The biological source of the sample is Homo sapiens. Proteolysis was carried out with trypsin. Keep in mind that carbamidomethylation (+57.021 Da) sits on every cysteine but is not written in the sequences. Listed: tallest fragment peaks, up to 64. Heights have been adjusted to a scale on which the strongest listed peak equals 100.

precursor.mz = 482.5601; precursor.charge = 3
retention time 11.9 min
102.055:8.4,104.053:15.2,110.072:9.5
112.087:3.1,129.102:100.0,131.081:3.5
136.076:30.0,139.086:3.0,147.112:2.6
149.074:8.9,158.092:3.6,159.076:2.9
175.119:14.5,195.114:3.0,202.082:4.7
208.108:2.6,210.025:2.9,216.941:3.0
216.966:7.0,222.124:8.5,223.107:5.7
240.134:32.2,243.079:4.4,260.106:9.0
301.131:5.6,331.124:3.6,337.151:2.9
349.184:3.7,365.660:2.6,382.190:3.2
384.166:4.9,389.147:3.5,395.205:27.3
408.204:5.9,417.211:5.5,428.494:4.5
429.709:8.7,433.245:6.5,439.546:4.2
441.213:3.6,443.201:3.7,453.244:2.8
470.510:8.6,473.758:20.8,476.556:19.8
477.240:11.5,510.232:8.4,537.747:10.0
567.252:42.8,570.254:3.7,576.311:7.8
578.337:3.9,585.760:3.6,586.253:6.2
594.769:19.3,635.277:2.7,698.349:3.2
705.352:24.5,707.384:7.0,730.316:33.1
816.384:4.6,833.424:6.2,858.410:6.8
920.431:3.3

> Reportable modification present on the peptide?
Negative.

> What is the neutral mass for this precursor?
M = (m/z − 1.00728) × 3 = 1444.658 Da.

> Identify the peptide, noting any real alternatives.
EKNSEKYGDGYR
Reliability: 0.99

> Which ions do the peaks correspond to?
* 102.055 = a1
* 112.087 = R-NH3 immonium
* 136.076 = Y immonium
* 158.092 = y1-NH3
* 175.119 = y1
* 202.082 = int. NS
* 240.134 = b2-H2O
* 331.124 = int. NSE
* 365.660 = y6++
* 395.205 = y3
* 429.709 = y7++
* 439.546 = y11+++
* 441.213 = b4-H2O
* 476.556 = prec-H2O+++
* 510.232 = y4
* 537.747 = y9++
* 567.252 = y5
* 570.254 = b5-H2O
* 585.760 = y10-H2O++
* 586.253 = y10-NH3++
* 594.769 = y10++
* 698.349 = b6-H2O
* 730.316 = y6
* 858.410 = y7